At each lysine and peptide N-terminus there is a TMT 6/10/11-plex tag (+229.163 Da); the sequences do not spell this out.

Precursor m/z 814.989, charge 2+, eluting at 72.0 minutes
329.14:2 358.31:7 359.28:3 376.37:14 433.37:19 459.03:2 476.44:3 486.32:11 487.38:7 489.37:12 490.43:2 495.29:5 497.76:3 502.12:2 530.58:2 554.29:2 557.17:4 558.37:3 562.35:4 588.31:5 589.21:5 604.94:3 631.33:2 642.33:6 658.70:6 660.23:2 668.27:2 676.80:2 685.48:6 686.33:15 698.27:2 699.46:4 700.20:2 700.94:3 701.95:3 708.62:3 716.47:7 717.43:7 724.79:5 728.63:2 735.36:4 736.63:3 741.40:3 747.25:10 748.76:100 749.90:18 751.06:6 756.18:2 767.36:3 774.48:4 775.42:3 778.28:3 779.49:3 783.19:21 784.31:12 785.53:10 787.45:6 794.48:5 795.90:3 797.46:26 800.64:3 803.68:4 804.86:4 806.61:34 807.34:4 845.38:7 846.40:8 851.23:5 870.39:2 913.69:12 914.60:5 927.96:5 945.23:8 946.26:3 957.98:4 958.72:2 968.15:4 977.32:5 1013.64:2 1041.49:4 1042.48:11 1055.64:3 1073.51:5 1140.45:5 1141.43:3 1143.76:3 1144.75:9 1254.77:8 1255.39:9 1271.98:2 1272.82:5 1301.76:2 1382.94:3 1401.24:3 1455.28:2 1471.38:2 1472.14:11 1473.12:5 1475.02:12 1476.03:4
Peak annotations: 376.37 y1; 486.32 b2; 489.37 y2; 490.43 y2 isotope; 588.31 y3; 668.27 b4-NH3; 685.48 b4; 699.46 y4-NH3; 716.47 y4; 767.36 b5-NH3; 913.69 b6; 914.60 b6 isotope; 1041.49 b7; 1055.64 y7-NH3; 1143.76 y8; 1254.77 y9-NH3
Peptide: QQAQVEQVLK (prob. 0.99)
Modifications: only the fixed ones
Chemical formula: C66[13C]8H127N17[15N]2O21
Matched intensity: 15%
Measured neutral mass: 1627.963 Da
Order taken from the database: Q1-Q2, A3-Q4, V5-E6

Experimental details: Proteins were subjected to digestion with trypsin. Tandem mass spectra were obtained on Orbitrap Fusion Lumos by means of CID fragmentation. MS2 resolution: low (0.5 m/z tolerance).